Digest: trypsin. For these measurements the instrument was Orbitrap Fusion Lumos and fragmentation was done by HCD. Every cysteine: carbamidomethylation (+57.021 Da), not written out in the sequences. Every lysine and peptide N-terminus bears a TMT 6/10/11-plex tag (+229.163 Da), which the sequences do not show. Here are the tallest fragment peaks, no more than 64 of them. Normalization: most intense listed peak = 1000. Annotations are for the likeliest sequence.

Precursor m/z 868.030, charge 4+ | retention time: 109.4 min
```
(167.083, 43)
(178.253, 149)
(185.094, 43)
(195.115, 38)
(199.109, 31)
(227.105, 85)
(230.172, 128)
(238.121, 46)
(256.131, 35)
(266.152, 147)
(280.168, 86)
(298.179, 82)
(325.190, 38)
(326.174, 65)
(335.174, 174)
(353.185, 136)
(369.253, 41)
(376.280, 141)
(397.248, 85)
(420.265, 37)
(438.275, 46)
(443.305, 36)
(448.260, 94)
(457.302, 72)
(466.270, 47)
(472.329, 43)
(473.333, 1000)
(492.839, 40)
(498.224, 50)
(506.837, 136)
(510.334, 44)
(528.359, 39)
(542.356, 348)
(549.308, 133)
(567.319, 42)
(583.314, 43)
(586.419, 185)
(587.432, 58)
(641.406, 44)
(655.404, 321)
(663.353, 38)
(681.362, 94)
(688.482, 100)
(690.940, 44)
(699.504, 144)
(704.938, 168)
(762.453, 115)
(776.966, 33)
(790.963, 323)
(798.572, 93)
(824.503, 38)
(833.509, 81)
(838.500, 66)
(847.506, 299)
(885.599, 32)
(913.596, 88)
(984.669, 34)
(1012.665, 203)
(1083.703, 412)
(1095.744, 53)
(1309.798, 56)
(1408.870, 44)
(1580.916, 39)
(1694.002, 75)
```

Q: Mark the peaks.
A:
473.333  y2
1083.703  b7
542.356  b7^2+
790.963  b12^2+
655.404  b9^2+
847.506  b13^2+
1012.665  b6
586.419  y3
704.938  b10^2+
266.152  int. PPA
699.504  y4
376.280  y1
353.185  int. PPAS
506.837  b6^2+
230.172  cleaved tag
762.453  b11^2+
688.482  b2
798.572  y5
913.596  b5
280.168  int. PSL-H2O
227.105  int. PE
397.248  int. PSLV
298.179  int. PSL
1694.002  b13
457.302  b5^2+
838.500  b13-H2O^2+
326.174  int. PEV
587.432  b1
1309.798  b9
1095.744  y8
498.224  int. PEVN[Deamidated]G
466.270  int. PPASI
238.121  int. TPG-H2O
1408.870  b10
510.334  int. PSLVI
167.083  int. PS-H2O
185.094  int. PS
567.319  int. PPASIT
1580.916  b12
195.115  int. PP
325.190  int. PGAV
256.131  int. TPG
984.669  a6
885.599  a5
199.109  int. TP

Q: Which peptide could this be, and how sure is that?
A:
1) KTPGAVAPEVN[Deamidated]GLPPASITNPSLVIIPK (confidence 0.99)

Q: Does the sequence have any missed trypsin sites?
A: 1 skipped, after K1.

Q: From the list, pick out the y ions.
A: y1, y2, y3, y4, y5 and y8.